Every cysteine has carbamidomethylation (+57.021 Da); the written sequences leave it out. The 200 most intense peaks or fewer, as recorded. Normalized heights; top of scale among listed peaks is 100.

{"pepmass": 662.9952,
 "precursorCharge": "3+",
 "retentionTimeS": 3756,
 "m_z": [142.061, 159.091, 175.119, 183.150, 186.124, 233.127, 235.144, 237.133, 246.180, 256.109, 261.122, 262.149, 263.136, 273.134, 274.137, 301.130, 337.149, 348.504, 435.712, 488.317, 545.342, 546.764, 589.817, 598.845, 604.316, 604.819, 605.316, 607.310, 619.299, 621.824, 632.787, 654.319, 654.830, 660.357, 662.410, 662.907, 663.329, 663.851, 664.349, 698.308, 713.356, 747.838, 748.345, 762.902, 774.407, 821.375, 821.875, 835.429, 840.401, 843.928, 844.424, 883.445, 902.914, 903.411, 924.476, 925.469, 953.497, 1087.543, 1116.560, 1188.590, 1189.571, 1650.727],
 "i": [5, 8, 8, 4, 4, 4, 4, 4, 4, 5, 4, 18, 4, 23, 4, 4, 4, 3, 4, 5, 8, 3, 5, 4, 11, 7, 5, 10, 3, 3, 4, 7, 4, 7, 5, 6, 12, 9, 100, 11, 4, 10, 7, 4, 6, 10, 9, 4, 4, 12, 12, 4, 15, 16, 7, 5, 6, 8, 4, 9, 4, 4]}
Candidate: NWYVVHTYSGYENKVK (prob. 90%)
Modified residues: none; Monoisotopic mass: 1985.9636 Da; Intensity explained: 20%; Cleavages seen: 6 of 15; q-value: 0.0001; Protein match: Transcription termination/antitermination protein NusG (nusG, A0ABM5M3M5); Protein positions: 4-19; Measured neutral mass: 1985.964 Da; Order not fixed by the main ion series: N1-W2, Y3-H6, S9-E12, N13-K14, V15-K16
Peak labels: 273.134 is a2 | 844.424 is y14++ isotope | 843.928 is y14++ | 1188.590 is y10 | 159.091 is immonium W | 1087.543 is y9 | 654.319 is y11-H2O++ | 924.476 is y8 | 488.317 is y4 | 274.137 is a2 isotope | 246.180 is y2 | 301.130 is b2

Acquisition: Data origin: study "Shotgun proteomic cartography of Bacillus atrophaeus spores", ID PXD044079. Sample: Bacillus atrophaeus ATCC 9372. Conditions of this sample: strain: ATCC 9372; material: spores; extract: SDS-PAGE single band, trypsin digest. Cleaved with trypsin. MS instrument: Q Exactive HF.